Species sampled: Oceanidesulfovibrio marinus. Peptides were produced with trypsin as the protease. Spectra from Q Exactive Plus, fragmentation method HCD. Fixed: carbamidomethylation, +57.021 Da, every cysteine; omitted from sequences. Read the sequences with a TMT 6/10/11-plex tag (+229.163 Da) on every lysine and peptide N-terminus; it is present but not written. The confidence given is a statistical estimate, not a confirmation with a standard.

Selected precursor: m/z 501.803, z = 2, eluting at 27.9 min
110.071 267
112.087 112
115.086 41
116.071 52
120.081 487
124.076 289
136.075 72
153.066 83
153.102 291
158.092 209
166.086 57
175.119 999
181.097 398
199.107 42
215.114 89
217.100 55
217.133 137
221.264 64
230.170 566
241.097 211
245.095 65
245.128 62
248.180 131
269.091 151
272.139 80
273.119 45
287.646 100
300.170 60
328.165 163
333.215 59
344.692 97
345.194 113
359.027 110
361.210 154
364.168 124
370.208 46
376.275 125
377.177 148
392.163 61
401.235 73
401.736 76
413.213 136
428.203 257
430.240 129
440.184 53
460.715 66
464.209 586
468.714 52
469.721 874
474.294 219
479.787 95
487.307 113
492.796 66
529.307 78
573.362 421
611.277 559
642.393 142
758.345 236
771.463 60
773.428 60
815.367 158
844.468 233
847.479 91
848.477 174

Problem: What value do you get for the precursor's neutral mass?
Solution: 1001.591 Da, which is the difference m/z − 1.00728 multiplied by 2.

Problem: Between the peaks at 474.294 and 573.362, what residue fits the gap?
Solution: Peak-to-peak difference 99.068; matches valine (V), residue mass 99.068.

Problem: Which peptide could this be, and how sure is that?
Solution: MLVPTGR
Probability correct: 98%

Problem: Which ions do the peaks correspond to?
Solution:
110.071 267 ?
112.087 112 R-NH3 immonium
115.086 41 ?
116.071 52 ?
120.081 487 ?
124.076 289 ?
136.075 72 ?
153.066 83 ?
153.102 291 ?
158.092 209 y1-NH3
166.086 57 ?
175.119 999 y1
181.097 398 ?
199.107 42 ?
215.114 89 y2-NH3
217.100 55 ?
217.133 137 ?
221.264 64 ?
230.170 566 whole tag
241.097 211 ?
245.095 65 ?
245.128 62 ?
248.180 131 ?
269.091 151 ?
272.139 80 ?
273.119 45 ?
287.646 100 ?
300.170 60 ?
328.165 163 ?
333.215 59 a1
344.692 97 ?
345.194 113 ?
359.027 110 ?
361.210 154 b1
364.168 124 ?
370.208 46 ?
376.275 125 ?
377.177 148 ?
392.163 61 ?
401.235 73 ?
401.736 76 ?
413.213 136 y4-NH3
428.203 257 ?
430.240 129 y4
440.184 53 ?
460.715 66 ?
464.209 586 ?
468.714 52 ?
469.721 874 ?
474.294 219 b2
479.787 95 ?
487.307 113 ?
492.796 66 p-H2O 2+
529.307 78 y5
573.362 421 b3
611.277 559 ?
642.393 142 y6
758.345 236 ?
771.463 60 b5
773.428 60 ?
815.367 158 ?
844.468 233 ?
847.479 91 ?
848.477 174 ?

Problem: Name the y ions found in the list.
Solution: y1, y4, y5 and y6.